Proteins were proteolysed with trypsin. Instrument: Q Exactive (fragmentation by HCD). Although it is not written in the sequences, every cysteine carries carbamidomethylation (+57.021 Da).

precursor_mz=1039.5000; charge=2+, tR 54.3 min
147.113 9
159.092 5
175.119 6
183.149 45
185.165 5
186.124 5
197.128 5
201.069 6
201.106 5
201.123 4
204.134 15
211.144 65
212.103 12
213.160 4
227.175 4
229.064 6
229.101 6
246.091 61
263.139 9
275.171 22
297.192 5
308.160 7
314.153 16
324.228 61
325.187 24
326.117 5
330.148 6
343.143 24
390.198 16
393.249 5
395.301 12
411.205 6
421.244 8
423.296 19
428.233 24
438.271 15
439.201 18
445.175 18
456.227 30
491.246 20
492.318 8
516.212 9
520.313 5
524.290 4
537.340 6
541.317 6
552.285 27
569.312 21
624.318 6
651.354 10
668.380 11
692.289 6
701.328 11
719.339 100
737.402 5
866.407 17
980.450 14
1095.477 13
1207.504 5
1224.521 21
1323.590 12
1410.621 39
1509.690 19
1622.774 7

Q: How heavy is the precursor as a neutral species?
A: 2076.985 Da, i.e. (m/z − 1.00728) × 2.

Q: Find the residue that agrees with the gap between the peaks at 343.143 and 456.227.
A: It works out to 113.084, which fits leucine or isoleucine (L/I) (residue mass 113.084).

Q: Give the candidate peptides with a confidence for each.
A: MNPLLVSVEDNFPMTDAGK - 0.99

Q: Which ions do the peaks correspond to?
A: y1 (147.113), internal-PL-CO (183.149), internal-LV-CO (185.165), y2-H2O (186.124), internal-PM-CO (201.106), y2 (204.134), internal-PL (211.144), internal-NP (212.103), internal-LV (213.160), internal-LL (227.175), b2-NH3 (229.064), internal-PM (229.101), b2 (246.091), y3 (275.171), internal-PLL (324.228), internal-NPL (325.187), b3-NH3 (326.117), internal-PMT (330.148), b3 (343.143), y4 (390.198), internal-PLLV (423.296), a4 (428.233), internal-NPLL (438.271), b4-NH3 (439.201), internal-PMTD (445.175), b4 (456.227), y5 (491.246), internal-PMTDA (516.212), a5 (541.317), b5-NH3 (552.285), b5 (569.312), b6-NH3 (651.354), b6 (668.380), y7-H2O (701.328), y7 (719.339), b7-H2O (737.402), y8 (866.407), y9 (980.450), y10 (1095.477), y11-NH3 (1207.504), y11 (1224.521), y12 (1323.590), y13 (1410.621), y14 (1509.690), y15 (1622.774)

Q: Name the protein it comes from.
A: Putative outer membrane protein (VSAL_I0165, B6EPC2), residues 86 to 104.

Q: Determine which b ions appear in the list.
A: b2, b3, b4, b5 and b6.